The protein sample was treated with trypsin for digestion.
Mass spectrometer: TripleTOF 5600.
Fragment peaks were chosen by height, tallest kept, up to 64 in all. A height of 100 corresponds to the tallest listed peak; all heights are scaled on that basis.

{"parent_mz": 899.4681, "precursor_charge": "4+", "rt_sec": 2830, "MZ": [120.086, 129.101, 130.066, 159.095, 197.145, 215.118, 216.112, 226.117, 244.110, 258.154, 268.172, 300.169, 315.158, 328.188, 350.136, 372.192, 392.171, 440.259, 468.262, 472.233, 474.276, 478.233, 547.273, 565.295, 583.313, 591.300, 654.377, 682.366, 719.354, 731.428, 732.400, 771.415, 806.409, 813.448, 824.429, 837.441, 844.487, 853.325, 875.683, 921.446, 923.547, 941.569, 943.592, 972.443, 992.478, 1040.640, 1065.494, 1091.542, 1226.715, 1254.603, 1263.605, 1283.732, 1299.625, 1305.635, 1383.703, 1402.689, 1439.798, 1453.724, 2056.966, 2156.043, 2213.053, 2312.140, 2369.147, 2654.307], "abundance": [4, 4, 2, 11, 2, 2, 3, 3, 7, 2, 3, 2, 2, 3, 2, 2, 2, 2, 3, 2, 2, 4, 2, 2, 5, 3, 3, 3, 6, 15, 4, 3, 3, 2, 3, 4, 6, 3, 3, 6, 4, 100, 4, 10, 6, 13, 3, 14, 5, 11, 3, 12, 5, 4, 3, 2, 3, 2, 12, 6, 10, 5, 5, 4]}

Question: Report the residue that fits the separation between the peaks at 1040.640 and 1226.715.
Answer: The spacing of 186.075 matches tryptophan (W), whose residue mass is 186.079.

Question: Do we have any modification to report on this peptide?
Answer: No modifications to list.

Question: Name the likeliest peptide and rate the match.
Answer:
* KAYDLQSDAVYKADMDEIVGVGWVPIGSLDVLK (confident)

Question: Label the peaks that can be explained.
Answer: 731.428 y7 | 941.569 y9 | 1040.640 y10 | 1226.715 y11 | 1283.732 y12 | 1439.798 y14 | 478.233 b4 | 806.409 b7 | 921.446 b8 | 992.478 b9 | 1091.542 b10 | 1254.603 b11 | 1453.724 b13 | 972.443 b17 2+ | 2056.966 b18 | 2156.043 b19 | 719.354 b19 3+ | 2213.053 b20 | 2312.140 b21 | 2369.147 b22 | 2654.307 b24 | 129.101 y1-H2O | 923.547 y9-H2O | 244.110 GW internal | 328.188 LDV internal | 350.136 AYD internal | 583.313 PIGSLD internal | 159.095 immonium W

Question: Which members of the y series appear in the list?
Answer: y7, y9, y10, y11, y12 and y14.

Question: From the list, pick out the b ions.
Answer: b4, b7, b8, b9, b10, b11, b13, b17, b18, b19, b20, b21, b22 and b24.